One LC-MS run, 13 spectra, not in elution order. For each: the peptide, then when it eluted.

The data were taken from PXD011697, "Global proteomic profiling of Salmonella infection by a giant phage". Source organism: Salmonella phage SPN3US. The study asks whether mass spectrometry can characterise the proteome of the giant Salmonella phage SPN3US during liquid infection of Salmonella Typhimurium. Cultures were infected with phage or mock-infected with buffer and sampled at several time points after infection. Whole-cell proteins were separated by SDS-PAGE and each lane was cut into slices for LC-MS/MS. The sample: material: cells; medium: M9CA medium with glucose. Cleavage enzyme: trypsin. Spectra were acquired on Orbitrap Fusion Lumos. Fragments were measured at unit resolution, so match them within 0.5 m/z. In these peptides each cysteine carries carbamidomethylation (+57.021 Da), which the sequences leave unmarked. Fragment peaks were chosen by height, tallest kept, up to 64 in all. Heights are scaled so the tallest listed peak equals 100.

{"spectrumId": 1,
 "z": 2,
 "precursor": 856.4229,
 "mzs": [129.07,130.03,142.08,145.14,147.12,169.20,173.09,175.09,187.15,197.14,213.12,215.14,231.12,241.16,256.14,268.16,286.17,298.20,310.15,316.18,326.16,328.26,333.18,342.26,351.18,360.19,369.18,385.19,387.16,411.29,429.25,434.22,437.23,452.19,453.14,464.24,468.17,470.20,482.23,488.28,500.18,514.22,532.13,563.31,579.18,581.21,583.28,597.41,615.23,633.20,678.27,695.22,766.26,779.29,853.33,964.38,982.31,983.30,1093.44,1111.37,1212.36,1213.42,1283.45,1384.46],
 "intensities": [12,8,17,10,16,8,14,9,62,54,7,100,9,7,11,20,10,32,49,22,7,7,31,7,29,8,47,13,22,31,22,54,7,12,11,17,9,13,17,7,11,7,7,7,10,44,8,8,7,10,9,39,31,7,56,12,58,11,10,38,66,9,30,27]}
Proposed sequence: LTITATEESANFTGEK
Reliability: almost certain, 99%
Interpreted peaks:
y1-H2O 129.07
y1 147.12
a2 187.15
b2 215.14
b3-H2O 310.15
b3 328.26
y3 333.18
b4 429.25
y4 434.22
b5-H2O 482.23
b5 500.18
y5-H2O 563.31
y5 581.21
b6-H2O 583.28
y12-H2O++ 633.20
y6-NH3 678.27
y6 695.22
y7 766.26
y8 853.33
y9-H2O 964.38
y9 982.31
y9 M+1 983.30
y10-H2O 1093.44
y10 1111.37
y11 1212.36
y11 M+1 1213.42
y12 1283.45
y13 1384.46
Elution time: 58.5 minutes

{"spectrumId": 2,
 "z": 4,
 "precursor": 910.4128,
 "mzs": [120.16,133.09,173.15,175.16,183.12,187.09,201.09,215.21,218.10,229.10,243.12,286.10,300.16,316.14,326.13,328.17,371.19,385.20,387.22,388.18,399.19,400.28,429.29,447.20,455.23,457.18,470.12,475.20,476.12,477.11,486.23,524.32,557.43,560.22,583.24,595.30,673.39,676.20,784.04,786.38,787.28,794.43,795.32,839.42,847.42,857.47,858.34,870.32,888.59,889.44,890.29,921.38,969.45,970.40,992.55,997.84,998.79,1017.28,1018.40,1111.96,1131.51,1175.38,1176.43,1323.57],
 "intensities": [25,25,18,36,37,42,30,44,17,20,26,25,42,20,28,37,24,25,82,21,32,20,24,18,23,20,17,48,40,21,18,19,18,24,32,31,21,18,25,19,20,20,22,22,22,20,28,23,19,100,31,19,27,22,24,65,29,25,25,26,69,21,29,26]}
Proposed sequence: TILM[Oxidation]PTLAAECSLDLGCPIDEFSAFCDAHPDR
Reliability: almost certain, 99%
Interpreted peaks:
immonium F 120.16
y1 175.16
a2 187.09
b2 215.21
a3 300.16
b3 328.17
y3 387.22
y3 M+1 388.18
b4-H2O 457.18
b4 475.20
y4 524.32
y5 595.30
b6 673.39
y13++ 784.04
b7 786.38
b8-H2O 839.42
b8 857.47
y7 870.32
y17++ 997.84
y19++ 1111.96
y10 1175.38
Elution time: 99.1 minutes

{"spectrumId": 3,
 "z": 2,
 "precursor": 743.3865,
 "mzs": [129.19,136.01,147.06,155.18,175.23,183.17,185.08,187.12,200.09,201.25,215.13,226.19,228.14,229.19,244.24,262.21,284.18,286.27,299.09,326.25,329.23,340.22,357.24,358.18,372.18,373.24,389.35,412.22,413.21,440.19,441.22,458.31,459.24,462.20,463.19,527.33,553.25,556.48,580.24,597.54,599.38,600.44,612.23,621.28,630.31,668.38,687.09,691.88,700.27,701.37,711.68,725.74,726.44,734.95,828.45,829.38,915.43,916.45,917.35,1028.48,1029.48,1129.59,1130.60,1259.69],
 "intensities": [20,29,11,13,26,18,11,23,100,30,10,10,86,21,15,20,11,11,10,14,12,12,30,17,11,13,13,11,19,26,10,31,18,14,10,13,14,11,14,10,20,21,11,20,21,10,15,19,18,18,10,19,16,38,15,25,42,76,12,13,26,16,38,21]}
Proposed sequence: NLETLSQTHTVSR
Reliability: almost certain, 99%
Interpreted peaks:
y1 175.23
a2 200.09
b2 228.14
y2-H2O 244.24
y2 262.21
a3 329.23
b3-NH3 340.22
b3 357.24
b4-H2O 440.19
b4 458.31
y4 462.20
y5 599.38
y7 828.45
y8 915.43
y9 1028.48
y10 1129.59
Elution time: 46.8 minutes

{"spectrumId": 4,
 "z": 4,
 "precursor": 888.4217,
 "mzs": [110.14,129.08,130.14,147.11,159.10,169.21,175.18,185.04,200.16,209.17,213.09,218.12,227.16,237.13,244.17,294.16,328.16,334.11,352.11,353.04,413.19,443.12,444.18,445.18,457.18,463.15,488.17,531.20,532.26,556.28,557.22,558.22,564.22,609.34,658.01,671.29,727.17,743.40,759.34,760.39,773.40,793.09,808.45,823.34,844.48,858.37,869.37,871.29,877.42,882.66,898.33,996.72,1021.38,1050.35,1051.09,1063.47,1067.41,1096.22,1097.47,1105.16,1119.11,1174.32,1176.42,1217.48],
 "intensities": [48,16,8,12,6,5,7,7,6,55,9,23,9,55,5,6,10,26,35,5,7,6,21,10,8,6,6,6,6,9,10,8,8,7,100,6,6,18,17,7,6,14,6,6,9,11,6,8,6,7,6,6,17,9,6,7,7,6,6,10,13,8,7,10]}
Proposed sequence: HVDPDYSSTGDWPFRPLEHPPVYVGGNSPEAK
Reliability: almost certain, 99%
Interpreted peaks:
immonium H 110.14
y1-H2O 129.08
y1 147.11
immonium W 159.10
y2-H2O 200.16
a2 209.17
y2 218.12
b2 237.13
b3-H2O 334.11
b3 352.11
b3 M+1 353.04
y4 444.18
y5 531.20
b5 564.22
y12++ 609.34
y13++ or b17+++ 658.01
b6 727.17
y8 759.34
y8 M+1 760.39
y21+++ 793.09
y9 858.37
y10 1021.38
b18++ 1050.35
y20++ 1096.22
b19++ 1119.11
b11 1174.32
y12 1217.48
Elution time: 75.0 minutes

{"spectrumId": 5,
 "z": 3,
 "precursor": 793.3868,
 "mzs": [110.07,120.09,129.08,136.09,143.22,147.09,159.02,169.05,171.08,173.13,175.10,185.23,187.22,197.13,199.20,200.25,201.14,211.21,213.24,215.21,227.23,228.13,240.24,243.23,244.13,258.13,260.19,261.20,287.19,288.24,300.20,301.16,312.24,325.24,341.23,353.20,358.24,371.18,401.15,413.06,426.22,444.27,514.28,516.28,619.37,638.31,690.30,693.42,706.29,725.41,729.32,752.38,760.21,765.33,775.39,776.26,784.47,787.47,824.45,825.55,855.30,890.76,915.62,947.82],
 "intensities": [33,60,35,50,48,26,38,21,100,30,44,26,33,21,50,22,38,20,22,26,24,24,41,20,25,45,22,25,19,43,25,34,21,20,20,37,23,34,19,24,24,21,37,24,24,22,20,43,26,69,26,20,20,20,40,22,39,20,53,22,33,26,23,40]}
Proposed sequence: AVSLINAMEPEM[Oxidation]EKLSDDELK
Reliability: highly likely, 90%
Alternatives: AVSLINAM[Oxidation]EPEMEKLSDDELK - less likely, 5%
The doubt is over which residue is modified.
Interpreted peaks for the first candidate:
y1-H2O 129.08
a2 143.22
y1 147.09
b2 171.08
b3 258.13
y2 260.19
b4 371.18
y5 619.37
y6 706.29
y12++ 725.41
precursor-H2O+++ 787.47
y14++ 855.30
y15++ 890.76
y16++ 947.82
Elution time: 79.2 minutes

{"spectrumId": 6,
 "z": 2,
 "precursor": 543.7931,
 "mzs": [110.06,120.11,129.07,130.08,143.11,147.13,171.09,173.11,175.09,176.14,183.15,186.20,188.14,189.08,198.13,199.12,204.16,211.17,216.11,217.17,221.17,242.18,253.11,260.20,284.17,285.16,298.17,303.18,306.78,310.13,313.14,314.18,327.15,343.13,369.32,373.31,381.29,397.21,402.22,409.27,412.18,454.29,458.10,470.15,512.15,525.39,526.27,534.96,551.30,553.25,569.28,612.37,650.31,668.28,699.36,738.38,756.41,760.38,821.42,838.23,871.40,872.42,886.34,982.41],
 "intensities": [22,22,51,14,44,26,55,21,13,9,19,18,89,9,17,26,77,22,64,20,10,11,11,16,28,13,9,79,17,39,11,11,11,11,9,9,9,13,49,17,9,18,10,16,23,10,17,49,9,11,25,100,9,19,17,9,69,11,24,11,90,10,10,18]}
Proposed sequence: NTDGSPIVVGK
Reliability: almost certain, 99%
Interpreted peaks:
y1-H2O 129.07
y1 147.13
a2 188.14
b2-H2O 198.13
b2-NH3 199.12
y2 204.16
b2 216.11
y3 303.18
y6++ 306.78
b3-H2O 313.14
y4 402.22
b5-NH3 458.10
precursor-H2O++ 534.96
y6 612.37
b7-NH3 668.28
y7 699.36
y8-H2O 738.38
y8 756.41
y9 871.40
y9 M+1 872.42
Elution time: 35.6 minutes

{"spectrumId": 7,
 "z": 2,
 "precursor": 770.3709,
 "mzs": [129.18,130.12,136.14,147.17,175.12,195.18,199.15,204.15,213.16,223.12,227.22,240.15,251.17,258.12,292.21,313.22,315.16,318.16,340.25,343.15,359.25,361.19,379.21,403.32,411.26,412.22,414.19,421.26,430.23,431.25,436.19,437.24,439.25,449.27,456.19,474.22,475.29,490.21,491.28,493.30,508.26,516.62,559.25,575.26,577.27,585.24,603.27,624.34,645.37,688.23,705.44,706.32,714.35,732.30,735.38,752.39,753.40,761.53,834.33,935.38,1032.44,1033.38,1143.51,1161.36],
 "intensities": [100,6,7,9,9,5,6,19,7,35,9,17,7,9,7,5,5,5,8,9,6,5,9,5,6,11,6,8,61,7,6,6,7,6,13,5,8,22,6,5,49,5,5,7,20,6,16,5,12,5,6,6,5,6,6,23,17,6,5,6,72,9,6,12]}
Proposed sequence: SYKEPTEQFPEGK
Reliability: almost certain, 99%
Interpreted peaks:
y1-H2O 129.18
immonium Y 136.14
y1 147.17
y2 204.15
a2 223.12
b2 251.17
y3-H2O 315.16
b3-H2O 361.19
b3 379.21
y4-H2O 412.22
y4 430.23
y4 M+1 431.25
b4-H2O 490.21
b4 508.26
y5-H2O 559.25
y5 577.27
y11++ 645.37
y6 705.44
b6 706.32
precursor-H2O++ 761.53
y7 834.33
y9 1032.44
y9 M+1 1033.38
y10-H2O 1143.51
y10 1161.36
Elution time: 42.0 minutes

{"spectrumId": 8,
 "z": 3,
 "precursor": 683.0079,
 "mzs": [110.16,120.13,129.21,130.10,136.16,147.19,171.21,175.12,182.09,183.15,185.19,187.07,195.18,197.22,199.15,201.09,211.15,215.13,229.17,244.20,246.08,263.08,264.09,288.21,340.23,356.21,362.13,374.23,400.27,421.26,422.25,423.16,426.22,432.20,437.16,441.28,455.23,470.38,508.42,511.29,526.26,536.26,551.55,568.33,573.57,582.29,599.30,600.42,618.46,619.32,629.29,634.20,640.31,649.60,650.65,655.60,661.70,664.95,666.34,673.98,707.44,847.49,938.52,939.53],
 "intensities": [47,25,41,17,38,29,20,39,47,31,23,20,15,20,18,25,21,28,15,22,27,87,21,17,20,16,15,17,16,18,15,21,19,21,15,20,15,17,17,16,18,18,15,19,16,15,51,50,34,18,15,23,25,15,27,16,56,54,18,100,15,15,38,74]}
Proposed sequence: HGDIIM[Oxidation]KPLDGM[Oxidation]GGASIFR
Reliability: almost certain, 98%
Interpreted peaks:
immonium H 110.16
immonium F 120.13
y1 175.12
b2 195.18
b4 423.16
b9++ 511.29
b5 536.26
y17+++ or y12++ 618.46
y7 707.44
Elution time: 64.7 minutes

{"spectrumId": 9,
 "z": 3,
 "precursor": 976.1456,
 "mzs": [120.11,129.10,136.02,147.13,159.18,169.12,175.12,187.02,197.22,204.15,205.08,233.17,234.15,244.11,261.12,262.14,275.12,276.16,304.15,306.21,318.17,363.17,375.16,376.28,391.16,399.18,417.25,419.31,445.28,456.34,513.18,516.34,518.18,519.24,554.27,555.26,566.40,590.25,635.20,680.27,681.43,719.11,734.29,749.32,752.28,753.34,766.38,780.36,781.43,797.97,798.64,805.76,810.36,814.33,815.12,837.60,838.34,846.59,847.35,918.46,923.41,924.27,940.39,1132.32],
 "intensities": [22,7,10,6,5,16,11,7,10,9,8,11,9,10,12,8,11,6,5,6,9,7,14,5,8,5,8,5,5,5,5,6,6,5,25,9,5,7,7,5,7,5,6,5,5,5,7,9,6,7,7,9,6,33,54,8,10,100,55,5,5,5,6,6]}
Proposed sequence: FLNFTGM[Oxidation]LVPVPPGFNTYVM[Oxidation]DHIER
Reliability: almost certain, 99%
Interpreted peaks:
immonium F 120.11
immonium Y 136.02
y1 175.12
a2 233.17
b2 261.12
y2 304.15
b3 375.16
y3-H2O 399.18
y3 417.25
y4 554.27
y4 M+1 555.26
y9++ 590.25
b6 680.27
y12++ 749.32
y13++ 797.97
b7-NH3 810.36
y14-H2O++ 837.60
y14++ 846.59
b8-NH3 923.41
b8 940.39
Elution time: 99.5 minutes

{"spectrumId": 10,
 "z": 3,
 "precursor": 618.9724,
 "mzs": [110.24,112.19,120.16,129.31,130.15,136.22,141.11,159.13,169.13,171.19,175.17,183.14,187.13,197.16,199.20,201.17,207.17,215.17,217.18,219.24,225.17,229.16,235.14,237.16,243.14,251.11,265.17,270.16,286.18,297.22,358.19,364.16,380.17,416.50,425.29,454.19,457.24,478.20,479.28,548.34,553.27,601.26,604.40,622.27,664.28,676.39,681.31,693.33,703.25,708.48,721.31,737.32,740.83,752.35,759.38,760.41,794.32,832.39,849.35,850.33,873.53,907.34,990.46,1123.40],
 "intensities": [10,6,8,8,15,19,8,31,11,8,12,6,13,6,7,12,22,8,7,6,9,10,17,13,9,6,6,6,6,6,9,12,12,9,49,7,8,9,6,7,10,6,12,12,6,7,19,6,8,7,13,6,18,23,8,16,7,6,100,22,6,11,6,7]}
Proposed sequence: TYDLEVWVPAQNTYR
Reliability: almost certain, 99%
Interpreted peaks:
immonium W 159.13
y1 175.17
a2 237.16
b2 265.17
b3 380.17
y7++ 425.29
b7++ 454.19
y4 553.27
b5 622.27
y5-NH3 664.28
y5 681.31
a6 693.33
b6-H2O 703.25
b6 721.31
y6 752.35
b13++ 759.38
y7 849.35
y7 M+1 850.33
b7 907.34
Elution time: 74.9 minutes

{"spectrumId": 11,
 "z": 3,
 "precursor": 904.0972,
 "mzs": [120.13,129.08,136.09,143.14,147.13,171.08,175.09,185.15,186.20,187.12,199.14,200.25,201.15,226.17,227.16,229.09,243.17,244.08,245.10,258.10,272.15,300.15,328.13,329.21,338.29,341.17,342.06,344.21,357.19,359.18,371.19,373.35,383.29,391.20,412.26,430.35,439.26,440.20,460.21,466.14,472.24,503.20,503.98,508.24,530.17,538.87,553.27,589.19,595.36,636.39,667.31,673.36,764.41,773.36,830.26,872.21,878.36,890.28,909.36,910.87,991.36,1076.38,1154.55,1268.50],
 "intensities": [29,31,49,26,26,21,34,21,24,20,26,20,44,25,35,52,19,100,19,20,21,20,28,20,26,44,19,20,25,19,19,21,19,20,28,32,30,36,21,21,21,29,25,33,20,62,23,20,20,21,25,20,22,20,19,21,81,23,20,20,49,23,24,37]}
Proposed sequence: GESCDDLLPENVLNYINQQGLYR
Reliability: almost certain, 99%
Interpreted peaks:
immonium Y 136.09
y1 175.09
y3++ 226.17
y2 338.29
y4 508.24
y5 636.39
y6 764.41
b8-H2O 872.21
y7 878.36
b8 890.28
y15++ 910.87
y8 991.36
y9 1154.55
y10 or b22++ 1268.50
Elution time: 103.0 minutes

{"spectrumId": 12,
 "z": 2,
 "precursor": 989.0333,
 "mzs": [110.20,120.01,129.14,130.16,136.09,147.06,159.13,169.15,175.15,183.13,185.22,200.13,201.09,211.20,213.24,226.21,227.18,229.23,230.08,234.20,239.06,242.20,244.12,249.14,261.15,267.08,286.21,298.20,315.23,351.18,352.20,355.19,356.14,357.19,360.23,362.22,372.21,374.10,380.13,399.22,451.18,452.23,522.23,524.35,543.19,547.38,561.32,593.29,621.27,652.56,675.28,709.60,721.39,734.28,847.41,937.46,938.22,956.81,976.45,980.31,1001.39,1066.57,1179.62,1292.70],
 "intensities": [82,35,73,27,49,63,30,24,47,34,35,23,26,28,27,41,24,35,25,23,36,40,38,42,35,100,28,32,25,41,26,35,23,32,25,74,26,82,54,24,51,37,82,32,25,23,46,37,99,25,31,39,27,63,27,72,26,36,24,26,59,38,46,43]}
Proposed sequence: HEIAAVILEPIVQGAGGM[Oxidation]R
Reliability: almost certain, 99%
Interpreted peaks:
y1 175.15
a2 239.06
b2-H2O 249.14
b2 267.08
b3 380.13
b4 451.18
b5 522.23
b6 621.27
b7 734.28
b8 847.41
b9 976.45
precursor-H2O++ 980.31
y10 1001.39
Elution time: 76.2 minutes

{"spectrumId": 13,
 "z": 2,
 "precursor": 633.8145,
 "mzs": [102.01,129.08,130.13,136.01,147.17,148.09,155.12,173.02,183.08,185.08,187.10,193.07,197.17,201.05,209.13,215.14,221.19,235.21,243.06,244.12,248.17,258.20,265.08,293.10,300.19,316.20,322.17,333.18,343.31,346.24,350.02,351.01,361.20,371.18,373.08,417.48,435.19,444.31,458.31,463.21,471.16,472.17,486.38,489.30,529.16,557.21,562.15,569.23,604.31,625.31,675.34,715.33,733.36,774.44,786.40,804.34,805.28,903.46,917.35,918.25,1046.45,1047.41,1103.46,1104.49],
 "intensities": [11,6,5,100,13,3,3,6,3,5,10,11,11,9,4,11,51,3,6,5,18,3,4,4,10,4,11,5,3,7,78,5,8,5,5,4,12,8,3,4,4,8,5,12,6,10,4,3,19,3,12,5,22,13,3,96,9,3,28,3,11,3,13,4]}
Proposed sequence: YGEIAEDQLTK
Reliability: almost certain, 99%
Interpreted peaks:
y1-H2O 129.08
y1 147.17
a2 193.07
b2 221.19
y2 248.17
a3 322.17
y3-H2O 343.31
b3 350.02
b3 M+1 351.01
y3 361.20
a4 435.19
b4 463.21
y4-NH3 472.17
y4 489.30
y5 604.31
y6-H2O 715.33
y6 733.36
y7-H2O 786.40
y7 804.34
y7 M+1 805.28
y8 917.35
y8 M+1 918.25
y9 1046.45
y9 M+1 1047.41
y10 or b10-NH3 1103.46
Elution time: 47.6 minutes